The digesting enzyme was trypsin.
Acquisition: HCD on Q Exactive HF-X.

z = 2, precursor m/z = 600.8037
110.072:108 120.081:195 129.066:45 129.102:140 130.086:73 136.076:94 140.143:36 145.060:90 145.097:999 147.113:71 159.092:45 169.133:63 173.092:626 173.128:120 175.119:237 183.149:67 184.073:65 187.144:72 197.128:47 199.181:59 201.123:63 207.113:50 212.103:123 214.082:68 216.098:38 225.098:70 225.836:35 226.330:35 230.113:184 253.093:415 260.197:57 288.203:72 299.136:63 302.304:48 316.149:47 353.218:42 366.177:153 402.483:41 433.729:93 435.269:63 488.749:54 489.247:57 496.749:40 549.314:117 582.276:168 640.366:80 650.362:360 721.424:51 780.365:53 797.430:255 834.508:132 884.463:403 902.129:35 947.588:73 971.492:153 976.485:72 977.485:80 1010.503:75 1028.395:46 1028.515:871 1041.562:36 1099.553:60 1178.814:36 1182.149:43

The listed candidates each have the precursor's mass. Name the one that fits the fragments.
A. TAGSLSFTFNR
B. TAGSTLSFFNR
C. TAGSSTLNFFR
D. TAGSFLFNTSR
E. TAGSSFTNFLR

E; TAGSSFTNFLR. Matches (b and y ions) = 7 for A, 7 for B, 8 for C, 7 for D and 12 for E.

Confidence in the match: 99%
Fragment assignments: 175.119 = y1+; 288.203 = y2+; 435.269 = y3+; 549.314 = y4+; 650.362 = y5+; 797.430 = y6+; 884.463 = y7+; 971.492 = y8+; 1028.515 = y9+; 1099.553 = y10+; 173.092 = b2+; 230.113 = b3+; 433.729 = y7-H2O++; 1010.503 = y9-H2O+; 212.103 = b3-H2O+; 299.136 = b4-H2O+; 145.097 = a2+; 129.066 = internal AG; 145.060 = internal GS; 216.098 = internal TN; 120.081 = F immonium